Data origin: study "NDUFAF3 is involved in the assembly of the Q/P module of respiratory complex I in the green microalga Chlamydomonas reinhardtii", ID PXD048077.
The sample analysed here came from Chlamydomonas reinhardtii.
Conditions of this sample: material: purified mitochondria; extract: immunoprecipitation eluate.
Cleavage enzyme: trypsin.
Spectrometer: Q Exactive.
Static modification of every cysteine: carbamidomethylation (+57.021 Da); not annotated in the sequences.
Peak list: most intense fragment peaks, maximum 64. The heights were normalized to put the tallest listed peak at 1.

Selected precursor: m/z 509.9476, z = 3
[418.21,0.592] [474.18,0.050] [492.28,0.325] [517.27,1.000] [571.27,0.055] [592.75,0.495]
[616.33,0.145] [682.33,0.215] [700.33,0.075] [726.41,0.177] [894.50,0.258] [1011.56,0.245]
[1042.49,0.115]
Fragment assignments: 517.27 [y(4)], 1011.56 [b(10)], 726.41 [b(8)], 616.33 [y(5)]
Match: VLVKGDGGWVVENR 90%
PTMs: none
Monoisotopic mass: 1526.8205 Da
Share of listed intensity explained: 42%
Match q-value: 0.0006
Source protein: C2 domain-containing protein (CHLRE_10g450850v5, A0A2K3DB58)
Location: 619-632